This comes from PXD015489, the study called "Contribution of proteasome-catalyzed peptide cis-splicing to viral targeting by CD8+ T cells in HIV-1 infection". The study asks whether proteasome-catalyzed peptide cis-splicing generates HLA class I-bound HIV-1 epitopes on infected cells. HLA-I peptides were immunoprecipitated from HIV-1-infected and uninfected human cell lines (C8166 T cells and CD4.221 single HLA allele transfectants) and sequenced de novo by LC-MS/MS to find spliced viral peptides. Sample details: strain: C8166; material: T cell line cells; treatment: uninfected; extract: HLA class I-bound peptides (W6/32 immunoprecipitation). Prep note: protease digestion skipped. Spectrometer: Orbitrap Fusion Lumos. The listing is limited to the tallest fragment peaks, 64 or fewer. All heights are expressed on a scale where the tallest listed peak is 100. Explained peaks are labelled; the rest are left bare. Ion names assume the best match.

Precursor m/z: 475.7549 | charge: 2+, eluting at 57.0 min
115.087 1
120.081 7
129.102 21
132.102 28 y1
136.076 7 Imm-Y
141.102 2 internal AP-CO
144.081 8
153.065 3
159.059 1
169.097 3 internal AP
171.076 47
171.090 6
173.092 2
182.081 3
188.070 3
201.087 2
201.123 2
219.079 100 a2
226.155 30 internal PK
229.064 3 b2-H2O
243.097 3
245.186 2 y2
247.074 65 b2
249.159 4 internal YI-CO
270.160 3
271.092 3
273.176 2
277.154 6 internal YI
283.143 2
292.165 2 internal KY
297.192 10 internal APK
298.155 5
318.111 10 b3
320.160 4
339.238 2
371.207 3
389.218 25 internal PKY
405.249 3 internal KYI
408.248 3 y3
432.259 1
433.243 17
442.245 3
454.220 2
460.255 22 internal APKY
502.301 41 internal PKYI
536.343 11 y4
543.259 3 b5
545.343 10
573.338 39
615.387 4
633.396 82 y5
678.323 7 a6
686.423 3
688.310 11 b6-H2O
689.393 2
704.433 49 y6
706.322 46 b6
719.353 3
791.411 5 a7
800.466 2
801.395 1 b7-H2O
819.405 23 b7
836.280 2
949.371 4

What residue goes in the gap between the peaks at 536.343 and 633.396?
Measured gap 97.053 versus residue mass 97.053: a match to proline (P).

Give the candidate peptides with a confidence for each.
DMAPKYIL
Assignment confidence: almost certain